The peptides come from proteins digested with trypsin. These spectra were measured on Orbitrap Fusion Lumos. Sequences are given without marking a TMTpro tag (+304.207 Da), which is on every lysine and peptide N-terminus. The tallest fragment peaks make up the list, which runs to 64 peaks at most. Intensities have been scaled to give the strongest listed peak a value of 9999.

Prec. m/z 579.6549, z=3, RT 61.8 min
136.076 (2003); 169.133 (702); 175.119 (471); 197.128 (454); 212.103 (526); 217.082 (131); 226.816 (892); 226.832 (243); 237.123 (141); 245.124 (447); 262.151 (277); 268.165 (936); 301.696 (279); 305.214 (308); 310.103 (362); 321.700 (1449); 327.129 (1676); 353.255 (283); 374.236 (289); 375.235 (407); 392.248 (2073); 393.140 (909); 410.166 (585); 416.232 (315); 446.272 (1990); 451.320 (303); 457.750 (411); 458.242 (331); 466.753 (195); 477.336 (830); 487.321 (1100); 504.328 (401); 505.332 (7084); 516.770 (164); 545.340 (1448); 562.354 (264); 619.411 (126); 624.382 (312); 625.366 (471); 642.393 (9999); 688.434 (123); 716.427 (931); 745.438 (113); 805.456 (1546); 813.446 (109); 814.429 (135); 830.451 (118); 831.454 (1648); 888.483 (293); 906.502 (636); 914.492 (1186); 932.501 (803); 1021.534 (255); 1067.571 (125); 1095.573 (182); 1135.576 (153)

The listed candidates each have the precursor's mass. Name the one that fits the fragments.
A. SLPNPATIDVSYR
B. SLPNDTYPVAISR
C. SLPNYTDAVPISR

Answer: B

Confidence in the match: 0.99
Ion assignments:
175.119: y1 +R
262.151: y2 +S
375.235: y3 +I
446.272: y4 +A
545.340: y5 +V
642.393: y6 +P
321.700: y6++
805.456: y7 +Y
906.502: y8 +T
1021.534: y9 +D
1135.576: y10 +N
392.248: b1 +S
505.332: b2 +L
716.427: b4 +PN
831.454: b5 +D
932.501: b6 +T
1095.573: b7 +Y
245.124: y2-NH3
624.382: y6-H2O
625.366: y6-NH3
487.321: b2-H2O
813.446: b5-H2O
814.429: b5-NH3
914.492: b6-H2O
477.336: a2
688.434: a4
1067.571: a7
169.133: internal-PV-CO
197.128: internal-PV
212.103: internal-PN
217.082: internal-DT
268.165: internal-PVA
327.129: internal-PND
136.076: imm(Y)
305.214: cleaved tag